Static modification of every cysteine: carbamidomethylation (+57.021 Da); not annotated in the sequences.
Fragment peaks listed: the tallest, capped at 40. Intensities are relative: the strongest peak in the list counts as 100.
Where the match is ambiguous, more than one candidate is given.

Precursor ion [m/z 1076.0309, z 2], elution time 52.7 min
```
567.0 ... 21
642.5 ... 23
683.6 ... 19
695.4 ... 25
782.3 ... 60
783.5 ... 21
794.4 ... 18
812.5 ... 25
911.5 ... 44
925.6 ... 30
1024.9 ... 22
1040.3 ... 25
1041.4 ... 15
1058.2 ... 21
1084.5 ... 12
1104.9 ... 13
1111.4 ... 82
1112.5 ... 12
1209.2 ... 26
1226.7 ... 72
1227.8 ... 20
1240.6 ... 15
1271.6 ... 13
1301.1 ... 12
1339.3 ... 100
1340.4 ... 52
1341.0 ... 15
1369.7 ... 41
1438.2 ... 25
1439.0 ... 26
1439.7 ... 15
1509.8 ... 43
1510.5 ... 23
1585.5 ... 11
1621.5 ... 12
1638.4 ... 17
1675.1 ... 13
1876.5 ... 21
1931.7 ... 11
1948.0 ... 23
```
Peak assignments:
- y13, 1339.3
- y11, 1111.4
- y12, 1226.7
- y8, 782.3
- y13+i, 1340.4
- y9, 911.5
- y15, 1509.8
- b13, 1369.7
- b9, 925.6
- y14 or b14-H2O, 1439.0
- y7 or b7-H2O, 695.4
- b8, 812.5
- b10, 1040.3
- b6, 642.5
- b19, 1948.0
- y8+i, 783.5
- y12+i, 1227.8
- b8-H2O, 794.4
- b12, 1240.6
- b14-NH3, 1439.7
- b10+i, 1041.4
- y11+i, 1112.5
Best hit: VGEDLQAVLDSIESGAEYAGK (almost certain, 99%)
PTMs: none
Molecular formula: C92H147N23O36
Precursor error: +4.3 ppm
Matched intensity: 72%
Measured neutral mass: 2150.047 Da

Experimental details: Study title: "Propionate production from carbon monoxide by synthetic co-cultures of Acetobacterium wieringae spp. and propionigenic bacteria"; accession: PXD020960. Organisms in this study: Acetobacterium wieringae and Anaerotignum neopropionicum DSM 3847. Experimental condition: strain: Acetobacterium wieringae strain JM + Anaerotignum neopropionicum DSM 3847; material: cell pellet; treatment: carbon monoxide with 20 mM acetate; medium: basal medium with 1 mM formate, 0.1 g/L yeast extract, 20 mM acetate, CO/N2/CO2 (50:30:20) headspace; time: day 15; extract: SDS lysate, in-gel trypsin digest; fraction: gel slice 1. The digest was prepared with trypsin. Acquired on LTQ Orbitrap with CID. Low-resolution MS/MS; allow 0.5 m/z on fragment masses.